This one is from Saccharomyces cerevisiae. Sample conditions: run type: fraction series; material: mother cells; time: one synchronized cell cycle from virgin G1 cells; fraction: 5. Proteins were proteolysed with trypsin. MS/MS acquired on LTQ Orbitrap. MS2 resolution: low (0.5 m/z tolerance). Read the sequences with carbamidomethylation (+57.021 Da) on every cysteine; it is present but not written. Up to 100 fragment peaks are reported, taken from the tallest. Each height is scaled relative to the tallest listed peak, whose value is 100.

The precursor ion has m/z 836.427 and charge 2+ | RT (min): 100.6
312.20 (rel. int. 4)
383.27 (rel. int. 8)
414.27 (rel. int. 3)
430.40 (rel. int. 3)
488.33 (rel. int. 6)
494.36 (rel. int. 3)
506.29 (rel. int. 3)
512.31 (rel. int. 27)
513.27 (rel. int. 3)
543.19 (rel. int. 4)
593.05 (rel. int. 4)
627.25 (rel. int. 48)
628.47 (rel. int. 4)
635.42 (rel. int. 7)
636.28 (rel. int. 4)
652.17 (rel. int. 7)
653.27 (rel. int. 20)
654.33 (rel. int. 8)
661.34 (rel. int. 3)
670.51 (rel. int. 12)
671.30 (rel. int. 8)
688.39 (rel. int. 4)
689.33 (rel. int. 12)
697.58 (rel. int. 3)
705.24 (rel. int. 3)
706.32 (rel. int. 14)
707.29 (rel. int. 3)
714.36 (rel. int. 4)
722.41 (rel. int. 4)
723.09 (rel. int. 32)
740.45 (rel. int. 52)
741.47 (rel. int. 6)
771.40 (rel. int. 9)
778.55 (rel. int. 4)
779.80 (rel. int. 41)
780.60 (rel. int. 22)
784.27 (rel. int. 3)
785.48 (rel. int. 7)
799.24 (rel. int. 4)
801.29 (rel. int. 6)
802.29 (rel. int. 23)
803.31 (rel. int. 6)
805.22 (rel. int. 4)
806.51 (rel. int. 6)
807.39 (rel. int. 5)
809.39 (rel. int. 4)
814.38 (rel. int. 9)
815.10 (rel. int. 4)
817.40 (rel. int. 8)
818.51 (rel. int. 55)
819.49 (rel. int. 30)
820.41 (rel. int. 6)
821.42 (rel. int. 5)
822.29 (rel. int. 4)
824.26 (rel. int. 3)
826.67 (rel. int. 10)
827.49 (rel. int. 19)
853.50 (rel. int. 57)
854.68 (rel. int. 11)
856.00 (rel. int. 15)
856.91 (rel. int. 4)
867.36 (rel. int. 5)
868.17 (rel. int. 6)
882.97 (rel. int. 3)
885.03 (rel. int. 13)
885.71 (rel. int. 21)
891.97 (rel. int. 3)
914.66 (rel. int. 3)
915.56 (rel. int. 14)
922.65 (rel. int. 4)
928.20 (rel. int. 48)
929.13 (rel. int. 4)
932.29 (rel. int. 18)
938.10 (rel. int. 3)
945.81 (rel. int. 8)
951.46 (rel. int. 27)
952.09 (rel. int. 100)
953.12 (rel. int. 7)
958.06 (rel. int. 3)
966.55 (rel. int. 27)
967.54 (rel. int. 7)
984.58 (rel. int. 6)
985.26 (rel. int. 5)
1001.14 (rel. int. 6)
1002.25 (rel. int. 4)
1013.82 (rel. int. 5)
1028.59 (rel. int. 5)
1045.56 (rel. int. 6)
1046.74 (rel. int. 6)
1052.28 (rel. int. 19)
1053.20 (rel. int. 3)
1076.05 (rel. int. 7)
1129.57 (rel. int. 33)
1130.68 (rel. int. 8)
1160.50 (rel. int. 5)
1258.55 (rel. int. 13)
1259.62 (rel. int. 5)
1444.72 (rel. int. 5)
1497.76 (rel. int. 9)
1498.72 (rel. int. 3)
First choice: INWEYIIIDEAHR (99%)
Modifications: none
Monoisotopic mass: 1670.8417 Da
Matched intensity: 44%
Source protein: ISWI chromatin-remodeling complex ATPase ISW1 (ISW1, P38144)
Position in protein: 316-328
Precursor neutral mass: 1670.839 Da
Order taken from the database: none
Interpreted peaks: {"312.20": "y2", "383.27": "y3", "414.27": "b3", "512.31": "y4", "513.27": "y4 M+1", "543.19": "b4", "627.25": "y5", "688.39": "b5-H2O", "689.33": "b5-NH3", "706.32": "b5", "707.29": "b5 M+1", "722.41": "y6-H2O", "723.09": "y11 2+", "740.45": "y6", "741.47": "y6 M+1", "779.80": "y12 2+", "802.29": "b6-NH3", "803.31": "b6-NH3 M+1", "827.49": "prec-H2O 2+", "853.50": "y7", "854.68": "y7 M+1", "915.56": "b7-NH3", "966.55": "y8", "967.54": "y8 M+1", "1028.59": "b8-NH3", "1045.56": "b8", "1129.57": "y9", "1130.68": "y9 M+1", "1258.55": "y10", "1259.62": "y10 M+1", "1444.72": "y11", "1497.76": "b12", "1498.72": "b12 M+1"}